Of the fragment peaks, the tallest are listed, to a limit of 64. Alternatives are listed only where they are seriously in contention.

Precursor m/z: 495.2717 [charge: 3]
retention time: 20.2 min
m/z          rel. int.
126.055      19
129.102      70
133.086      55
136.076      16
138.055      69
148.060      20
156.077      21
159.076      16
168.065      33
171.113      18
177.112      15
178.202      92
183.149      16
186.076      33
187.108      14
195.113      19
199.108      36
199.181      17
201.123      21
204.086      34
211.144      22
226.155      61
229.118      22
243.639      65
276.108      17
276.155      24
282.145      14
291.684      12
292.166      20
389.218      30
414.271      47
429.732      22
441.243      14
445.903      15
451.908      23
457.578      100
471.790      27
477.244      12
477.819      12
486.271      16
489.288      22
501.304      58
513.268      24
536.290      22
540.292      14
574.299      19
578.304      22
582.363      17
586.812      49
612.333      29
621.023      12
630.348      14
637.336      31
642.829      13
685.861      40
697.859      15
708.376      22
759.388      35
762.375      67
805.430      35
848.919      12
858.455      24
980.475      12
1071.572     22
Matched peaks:
* 148.060 = y1 +E
* 276.155 = y2 +K
* 501.304 = y4 +PK
* 630.348 = y5 +E
* 759.388 = y6 +E
* 858.455 = y7 +V
* 429.732 = y7++
* 1071.572 = y10 +GGV
* 536.290 = y10++
* 586.812 = y11++ +T
* 637.336 = y12++ +T
* 685.861 = y13++ +P
* 457.578 = y13+++
* 211.144 = b2 +LP
* 612.333 = y5-H2O
* 578.304 = y11-NH3++
* 183.149 = a2
* 513.268 = internal PTTGGV
Best hit: LPTTGGVVEEPKKE, 99%
Error: +0.2 ppm
Matched intensity: 31%
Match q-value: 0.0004
Protein: Uncharacterized protein (LOC112288675, A9SAR7)
Residues: 366-379
Taxon: Physcomitrium patens
Order taken from the database: G5-V7, P11-K12

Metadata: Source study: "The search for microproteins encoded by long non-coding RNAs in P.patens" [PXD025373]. Taxonomy: Physcomitrium patens. Conditions of this sample: material: gametophore; extract: endogenous peptides. The peptides under study were measured in the absence of a protease digestion step. Which instrument and fragmentation? Q Exactive HF and HCD.